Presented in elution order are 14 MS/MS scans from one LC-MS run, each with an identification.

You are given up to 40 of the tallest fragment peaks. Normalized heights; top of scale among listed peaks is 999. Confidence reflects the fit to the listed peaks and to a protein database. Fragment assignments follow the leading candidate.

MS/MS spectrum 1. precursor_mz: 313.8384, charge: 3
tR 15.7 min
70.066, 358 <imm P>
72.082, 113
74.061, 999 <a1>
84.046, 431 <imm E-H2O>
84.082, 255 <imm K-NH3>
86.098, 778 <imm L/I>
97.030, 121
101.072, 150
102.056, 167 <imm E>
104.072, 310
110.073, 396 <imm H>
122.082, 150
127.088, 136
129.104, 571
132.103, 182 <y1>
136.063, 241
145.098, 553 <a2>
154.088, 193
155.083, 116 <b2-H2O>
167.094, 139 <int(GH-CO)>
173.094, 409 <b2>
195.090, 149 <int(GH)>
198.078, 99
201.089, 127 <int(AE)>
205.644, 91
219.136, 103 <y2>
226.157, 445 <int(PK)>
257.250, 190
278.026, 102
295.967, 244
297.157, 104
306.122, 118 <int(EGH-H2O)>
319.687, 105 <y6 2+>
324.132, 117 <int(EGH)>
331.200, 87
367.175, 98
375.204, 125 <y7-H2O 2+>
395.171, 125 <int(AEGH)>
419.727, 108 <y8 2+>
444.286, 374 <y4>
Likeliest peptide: TAEGHPKSL, 99%

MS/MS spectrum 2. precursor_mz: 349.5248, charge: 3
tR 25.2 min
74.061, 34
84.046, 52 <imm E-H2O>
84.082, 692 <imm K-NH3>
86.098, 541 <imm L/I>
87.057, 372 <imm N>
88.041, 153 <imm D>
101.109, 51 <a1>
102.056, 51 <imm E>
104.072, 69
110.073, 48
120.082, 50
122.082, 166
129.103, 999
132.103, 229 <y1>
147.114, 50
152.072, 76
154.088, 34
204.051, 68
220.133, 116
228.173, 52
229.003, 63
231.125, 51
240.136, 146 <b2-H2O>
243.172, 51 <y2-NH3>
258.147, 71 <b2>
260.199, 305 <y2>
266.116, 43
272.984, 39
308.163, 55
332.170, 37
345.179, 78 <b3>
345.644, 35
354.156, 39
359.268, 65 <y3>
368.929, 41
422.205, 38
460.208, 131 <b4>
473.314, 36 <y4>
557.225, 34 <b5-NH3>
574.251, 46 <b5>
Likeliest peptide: KESDNNVKL, 99%

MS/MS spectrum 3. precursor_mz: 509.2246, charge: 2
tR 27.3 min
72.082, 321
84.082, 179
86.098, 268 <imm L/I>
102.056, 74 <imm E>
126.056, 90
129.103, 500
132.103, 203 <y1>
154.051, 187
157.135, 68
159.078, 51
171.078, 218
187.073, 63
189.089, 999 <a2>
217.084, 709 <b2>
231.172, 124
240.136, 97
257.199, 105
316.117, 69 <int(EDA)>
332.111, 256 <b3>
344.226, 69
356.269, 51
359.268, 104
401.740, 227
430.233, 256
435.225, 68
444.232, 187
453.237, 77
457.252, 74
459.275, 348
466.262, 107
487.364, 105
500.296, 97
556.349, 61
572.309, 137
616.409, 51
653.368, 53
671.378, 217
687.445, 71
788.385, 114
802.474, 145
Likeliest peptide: SEDAQM[Oxidation]HAL, 90%

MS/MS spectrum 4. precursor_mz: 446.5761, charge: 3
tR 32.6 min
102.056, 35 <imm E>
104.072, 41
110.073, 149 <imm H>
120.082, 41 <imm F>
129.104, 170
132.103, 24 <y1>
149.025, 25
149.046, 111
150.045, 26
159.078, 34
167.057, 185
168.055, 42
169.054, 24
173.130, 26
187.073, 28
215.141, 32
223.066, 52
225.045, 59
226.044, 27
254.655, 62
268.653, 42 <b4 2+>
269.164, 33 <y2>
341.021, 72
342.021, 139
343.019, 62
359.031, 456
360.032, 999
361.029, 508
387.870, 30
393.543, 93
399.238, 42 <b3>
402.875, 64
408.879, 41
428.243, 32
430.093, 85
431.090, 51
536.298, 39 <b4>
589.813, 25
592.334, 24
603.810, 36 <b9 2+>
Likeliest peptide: RELHEKFEHL, 90%

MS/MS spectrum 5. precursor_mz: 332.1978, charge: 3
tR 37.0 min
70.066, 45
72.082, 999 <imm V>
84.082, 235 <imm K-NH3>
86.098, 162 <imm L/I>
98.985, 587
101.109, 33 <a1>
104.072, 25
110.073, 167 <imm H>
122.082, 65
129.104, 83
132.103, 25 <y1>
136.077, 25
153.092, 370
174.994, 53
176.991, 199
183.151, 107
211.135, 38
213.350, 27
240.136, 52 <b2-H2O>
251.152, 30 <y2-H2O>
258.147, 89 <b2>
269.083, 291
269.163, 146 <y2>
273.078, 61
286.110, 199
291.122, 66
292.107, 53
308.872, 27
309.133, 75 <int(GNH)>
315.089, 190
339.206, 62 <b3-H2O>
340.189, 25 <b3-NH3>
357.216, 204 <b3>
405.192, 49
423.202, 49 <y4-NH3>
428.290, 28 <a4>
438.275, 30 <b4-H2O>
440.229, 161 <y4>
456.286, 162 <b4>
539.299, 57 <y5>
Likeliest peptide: KEVVVGNHL, 99%

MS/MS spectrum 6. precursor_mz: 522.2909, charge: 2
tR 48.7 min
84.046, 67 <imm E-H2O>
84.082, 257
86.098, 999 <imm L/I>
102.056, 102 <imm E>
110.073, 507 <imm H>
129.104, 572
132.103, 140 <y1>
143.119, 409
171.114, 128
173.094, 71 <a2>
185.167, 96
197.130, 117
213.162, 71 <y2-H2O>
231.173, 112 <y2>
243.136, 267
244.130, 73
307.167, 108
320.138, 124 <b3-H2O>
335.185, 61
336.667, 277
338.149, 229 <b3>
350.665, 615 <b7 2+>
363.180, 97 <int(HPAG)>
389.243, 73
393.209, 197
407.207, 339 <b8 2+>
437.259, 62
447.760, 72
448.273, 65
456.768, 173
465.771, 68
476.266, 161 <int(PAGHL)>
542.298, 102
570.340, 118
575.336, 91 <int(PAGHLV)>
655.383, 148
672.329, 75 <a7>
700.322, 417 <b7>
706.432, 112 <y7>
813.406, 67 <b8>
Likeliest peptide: AEHPAGHLVL, 90%

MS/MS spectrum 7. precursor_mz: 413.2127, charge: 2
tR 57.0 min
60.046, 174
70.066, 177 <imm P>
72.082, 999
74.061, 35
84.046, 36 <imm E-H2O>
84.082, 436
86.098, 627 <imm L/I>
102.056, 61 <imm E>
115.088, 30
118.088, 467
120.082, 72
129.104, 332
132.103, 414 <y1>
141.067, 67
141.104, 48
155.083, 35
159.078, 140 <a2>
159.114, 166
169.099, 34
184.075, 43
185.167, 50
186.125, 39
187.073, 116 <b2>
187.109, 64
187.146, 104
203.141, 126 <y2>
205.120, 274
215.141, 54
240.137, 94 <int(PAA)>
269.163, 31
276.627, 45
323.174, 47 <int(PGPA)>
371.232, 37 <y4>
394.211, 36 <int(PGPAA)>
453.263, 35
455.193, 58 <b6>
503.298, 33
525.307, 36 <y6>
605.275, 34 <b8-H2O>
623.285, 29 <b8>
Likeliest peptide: GEGGPGPAAL, 99%

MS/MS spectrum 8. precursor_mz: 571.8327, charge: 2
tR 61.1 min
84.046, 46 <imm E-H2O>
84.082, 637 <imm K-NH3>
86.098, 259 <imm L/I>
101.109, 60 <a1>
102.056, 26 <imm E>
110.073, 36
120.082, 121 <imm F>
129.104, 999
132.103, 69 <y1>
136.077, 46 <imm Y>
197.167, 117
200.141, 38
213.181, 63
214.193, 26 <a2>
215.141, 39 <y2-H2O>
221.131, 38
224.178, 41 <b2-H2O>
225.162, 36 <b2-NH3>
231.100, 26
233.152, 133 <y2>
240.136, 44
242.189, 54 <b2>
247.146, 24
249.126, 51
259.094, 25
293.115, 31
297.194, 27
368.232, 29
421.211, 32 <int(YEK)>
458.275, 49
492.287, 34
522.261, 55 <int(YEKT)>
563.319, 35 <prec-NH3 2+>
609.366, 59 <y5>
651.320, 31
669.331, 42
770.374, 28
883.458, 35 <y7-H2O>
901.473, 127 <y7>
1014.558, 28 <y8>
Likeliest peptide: KIYEKTFTL, 99%

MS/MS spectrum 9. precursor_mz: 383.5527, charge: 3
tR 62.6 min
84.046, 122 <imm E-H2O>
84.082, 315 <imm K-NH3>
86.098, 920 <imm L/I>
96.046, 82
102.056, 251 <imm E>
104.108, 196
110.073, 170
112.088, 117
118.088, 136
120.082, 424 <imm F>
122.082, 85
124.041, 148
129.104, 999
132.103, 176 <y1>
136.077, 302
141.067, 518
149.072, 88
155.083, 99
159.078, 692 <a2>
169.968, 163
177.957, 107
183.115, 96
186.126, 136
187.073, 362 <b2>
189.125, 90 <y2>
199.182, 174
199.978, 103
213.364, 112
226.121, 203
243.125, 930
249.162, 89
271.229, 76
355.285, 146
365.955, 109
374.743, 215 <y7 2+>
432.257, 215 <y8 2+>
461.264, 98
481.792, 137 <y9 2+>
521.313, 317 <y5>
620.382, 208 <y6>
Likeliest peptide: GEVDKVGKFGL, 99%

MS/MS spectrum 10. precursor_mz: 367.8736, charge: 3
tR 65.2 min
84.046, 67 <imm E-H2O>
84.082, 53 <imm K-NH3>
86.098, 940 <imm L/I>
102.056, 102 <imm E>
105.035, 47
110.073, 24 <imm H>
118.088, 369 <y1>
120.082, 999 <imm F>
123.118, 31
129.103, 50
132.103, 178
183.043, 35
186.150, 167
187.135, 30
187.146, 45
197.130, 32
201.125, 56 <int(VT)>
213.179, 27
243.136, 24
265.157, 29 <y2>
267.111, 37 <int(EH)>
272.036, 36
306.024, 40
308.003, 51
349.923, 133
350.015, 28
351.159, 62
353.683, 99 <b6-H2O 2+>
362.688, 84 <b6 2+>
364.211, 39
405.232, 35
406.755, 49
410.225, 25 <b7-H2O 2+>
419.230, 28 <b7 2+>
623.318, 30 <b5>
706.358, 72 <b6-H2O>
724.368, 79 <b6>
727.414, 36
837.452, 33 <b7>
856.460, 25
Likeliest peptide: KEHEVTIFV, 99%

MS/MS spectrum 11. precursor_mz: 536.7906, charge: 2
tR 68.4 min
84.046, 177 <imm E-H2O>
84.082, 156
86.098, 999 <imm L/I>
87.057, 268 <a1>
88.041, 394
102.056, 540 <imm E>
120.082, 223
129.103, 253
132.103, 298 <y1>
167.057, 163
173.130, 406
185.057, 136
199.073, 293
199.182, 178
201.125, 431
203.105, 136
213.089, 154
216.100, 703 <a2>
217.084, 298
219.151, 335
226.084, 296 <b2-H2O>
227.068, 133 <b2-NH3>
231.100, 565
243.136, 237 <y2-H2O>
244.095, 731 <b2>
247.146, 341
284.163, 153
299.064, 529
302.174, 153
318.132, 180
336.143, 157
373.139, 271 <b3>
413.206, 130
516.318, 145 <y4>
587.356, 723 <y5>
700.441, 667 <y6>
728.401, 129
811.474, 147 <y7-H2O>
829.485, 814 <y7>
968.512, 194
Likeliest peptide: NEEIARVEL, 99%

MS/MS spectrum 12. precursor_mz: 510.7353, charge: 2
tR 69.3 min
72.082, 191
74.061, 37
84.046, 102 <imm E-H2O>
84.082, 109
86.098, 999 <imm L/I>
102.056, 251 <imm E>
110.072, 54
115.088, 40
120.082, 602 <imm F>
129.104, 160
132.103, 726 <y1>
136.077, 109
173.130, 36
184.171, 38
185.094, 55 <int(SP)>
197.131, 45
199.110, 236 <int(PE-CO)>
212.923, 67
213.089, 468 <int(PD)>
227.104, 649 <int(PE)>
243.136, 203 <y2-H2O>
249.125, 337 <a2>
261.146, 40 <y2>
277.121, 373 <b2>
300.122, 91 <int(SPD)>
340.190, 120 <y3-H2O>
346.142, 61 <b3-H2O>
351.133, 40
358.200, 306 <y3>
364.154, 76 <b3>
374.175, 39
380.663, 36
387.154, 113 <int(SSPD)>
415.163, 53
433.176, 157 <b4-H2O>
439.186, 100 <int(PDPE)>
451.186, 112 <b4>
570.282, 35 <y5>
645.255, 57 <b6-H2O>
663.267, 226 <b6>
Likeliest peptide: FESSPDPEL, 99%

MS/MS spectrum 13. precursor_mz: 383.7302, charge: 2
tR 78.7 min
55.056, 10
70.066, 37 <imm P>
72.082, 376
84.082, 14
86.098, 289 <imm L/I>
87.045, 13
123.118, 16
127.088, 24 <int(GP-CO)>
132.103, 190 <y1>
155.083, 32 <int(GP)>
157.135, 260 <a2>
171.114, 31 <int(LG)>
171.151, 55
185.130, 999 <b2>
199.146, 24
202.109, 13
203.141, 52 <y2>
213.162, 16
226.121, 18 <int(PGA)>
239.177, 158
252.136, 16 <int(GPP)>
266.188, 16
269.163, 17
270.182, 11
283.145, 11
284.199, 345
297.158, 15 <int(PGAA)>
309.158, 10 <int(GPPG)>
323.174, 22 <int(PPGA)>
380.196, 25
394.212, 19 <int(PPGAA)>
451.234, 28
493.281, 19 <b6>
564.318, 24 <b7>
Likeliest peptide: ALGPPGAAL, 90% / PGAPAAVAL, 5%
More than one peptide fits the precursor and some of the fragments.

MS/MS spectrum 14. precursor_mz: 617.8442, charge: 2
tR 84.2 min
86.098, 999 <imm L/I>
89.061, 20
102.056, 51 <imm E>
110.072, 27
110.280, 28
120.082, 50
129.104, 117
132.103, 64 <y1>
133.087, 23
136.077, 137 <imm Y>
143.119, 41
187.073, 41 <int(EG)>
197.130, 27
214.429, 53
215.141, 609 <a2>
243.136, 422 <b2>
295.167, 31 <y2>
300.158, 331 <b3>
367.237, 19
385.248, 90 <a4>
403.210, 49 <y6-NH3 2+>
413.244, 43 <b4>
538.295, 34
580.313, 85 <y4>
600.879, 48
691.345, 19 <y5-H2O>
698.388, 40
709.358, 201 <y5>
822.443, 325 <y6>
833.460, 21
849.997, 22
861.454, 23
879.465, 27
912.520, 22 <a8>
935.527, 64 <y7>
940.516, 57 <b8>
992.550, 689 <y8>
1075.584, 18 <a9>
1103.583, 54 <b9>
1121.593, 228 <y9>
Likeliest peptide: IEGLIEREYL, 99%

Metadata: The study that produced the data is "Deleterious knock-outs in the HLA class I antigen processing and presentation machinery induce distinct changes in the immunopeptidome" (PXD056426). Source organism: Homo sapiens. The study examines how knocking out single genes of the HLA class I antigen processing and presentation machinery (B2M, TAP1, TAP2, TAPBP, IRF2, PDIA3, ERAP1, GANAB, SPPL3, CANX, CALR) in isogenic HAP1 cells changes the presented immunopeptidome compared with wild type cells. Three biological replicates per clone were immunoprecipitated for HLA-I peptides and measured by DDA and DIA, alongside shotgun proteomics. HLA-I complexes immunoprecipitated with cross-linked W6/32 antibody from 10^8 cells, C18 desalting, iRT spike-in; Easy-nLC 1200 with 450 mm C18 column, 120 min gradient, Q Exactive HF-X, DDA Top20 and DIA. Sample details: strain: HAP1; material: cultured cells; extract: HLA class I immunopeptides (W6/32 immunoprecipitation). The peptides under study were measured in the absence of a protease digestion step. Fragmentation type: HCD.